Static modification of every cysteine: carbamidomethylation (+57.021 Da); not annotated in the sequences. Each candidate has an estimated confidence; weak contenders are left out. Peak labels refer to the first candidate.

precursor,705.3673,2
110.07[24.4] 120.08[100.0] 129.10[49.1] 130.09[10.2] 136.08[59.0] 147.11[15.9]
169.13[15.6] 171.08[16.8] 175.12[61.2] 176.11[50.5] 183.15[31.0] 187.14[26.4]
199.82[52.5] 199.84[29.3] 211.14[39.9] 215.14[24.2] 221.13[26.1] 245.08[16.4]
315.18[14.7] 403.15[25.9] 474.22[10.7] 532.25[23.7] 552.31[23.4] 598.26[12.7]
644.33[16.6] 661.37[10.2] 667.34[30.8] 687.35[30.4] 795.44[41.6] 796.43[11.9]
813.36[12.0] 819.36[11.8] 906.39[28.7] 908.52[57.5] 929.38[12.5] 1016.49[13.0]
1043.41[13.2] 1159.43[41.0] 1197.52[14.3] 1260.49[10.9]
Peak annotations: 175.12 y1 +R; 552.31 y4 +TLY; 667.34 y5 +D; 795.44 y6 +K; 908.52 y7 +I; 403.15 b4; 136.08 Y immonium
Call: ASDEVIKDTLYR
Probability correct: 0.99
Other contenders: none found
Error: +0.2 ppm | Intensity explained: 27% | Bond coverage: 6 of 11 | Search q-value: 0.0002 | Protein: RNA-binding protein spenito isoform X1 (552467, A0A7M7GJM3) | Organism: Apis mellifera | Neutral mass: 1408.720 Da | Stretches of unproven order: A1-E4, T9-Y11

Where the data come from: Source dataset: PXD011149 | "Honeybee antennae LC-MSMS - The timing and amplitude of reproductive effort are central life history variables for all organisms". The biological material was derived from Apis mellifera. The peptides result from digestion with trypsin. The measurements were made on Q Exactive.